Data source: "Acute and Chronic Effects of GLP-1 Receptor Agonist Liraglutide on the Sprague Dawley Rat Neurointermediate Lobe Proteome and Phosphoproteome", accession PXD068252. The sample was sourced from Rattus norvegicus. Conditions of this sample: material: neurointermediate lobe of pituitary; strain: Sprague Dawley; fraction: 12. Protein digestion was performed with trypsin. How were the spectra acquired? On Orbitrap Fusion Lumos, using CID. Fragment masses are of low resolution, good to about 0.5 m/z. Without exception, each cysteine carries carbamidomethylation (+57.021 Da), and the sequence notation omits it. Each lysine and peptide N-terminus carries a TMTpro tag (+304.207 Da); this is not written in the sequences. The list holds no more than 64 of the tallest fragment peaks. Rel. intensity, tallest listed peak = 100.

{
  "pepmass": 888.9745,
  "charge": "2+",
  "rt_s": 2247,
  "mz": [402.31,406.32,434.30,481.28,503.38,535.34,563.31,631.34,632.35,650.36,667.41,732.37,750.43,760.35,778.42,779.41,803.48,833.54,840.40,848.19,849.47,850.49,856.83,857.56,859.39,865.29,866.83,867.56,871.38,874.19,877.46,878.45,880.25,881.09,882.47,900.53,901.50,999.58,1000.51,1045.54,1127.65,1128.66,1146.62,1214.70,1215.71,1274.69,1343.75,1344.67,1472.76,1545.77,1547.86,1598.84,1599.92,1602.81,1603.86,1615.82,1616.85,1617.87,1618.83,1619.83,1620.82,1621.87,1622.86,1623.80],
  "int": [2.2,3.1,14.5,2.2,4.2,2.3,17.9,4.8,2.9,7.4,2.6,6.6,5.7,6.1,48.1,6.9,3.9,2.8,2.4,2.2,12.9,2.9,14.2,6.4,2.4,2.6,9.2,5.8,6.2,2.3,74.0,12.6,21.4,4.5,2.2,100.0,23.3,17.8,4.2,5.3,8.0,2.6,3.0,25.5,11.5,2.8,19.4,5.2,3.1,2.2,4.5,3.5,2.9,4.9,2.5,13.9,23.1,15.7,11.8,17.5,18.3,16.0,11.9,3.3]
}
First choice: EESQVPATQTVQR 99%
Mods: only the fixed ones
Molecular formula: C68[13C]7H126N20[15N]2O27
Precursor mass error: +0.3 ppm
Explained intensity: 69%
Bond coverage: 11 of 12
Protein: A-kinase anchor protein 12 (Akap12, Q5QD51)
Residues: 1031-1043
Species: Rattus norvegicus
Order taken from the database: V11-Q12
Interpreted peaks: 402.31 (y3), 503.38 (y4), 631.34 (y5), 732.37 (y6), 803.48 (y7), 900.53 (y8), 999.58 (y9), 1127.65 (y10), 1214.70 (y11), 1343.75 (y12), 434.30 (b1), 563.31 (b2), 650.36 (b3), 778.42 (b4), 877.46 (b5), 1045.54 (b7), 1146.62 (b8), 1274.69 (b9), 1602.81 (b12), 882.47 (y8-18), 760.35 (b4-18), 859.39 (b5-18), 406.32 (a1), 535.34 (a2), 750.43 (a4), 849.47 (a5), 880.25 (precursor-18^2), 779.41 (b4 isotope), 878.45 (b5 isotope), 901.50 (y8 isotope), 1000.51 (y9 isotope), 1215.71 (y11 isotope), 1344.67 (y12 isotope), 1603.86 (b12 isotope)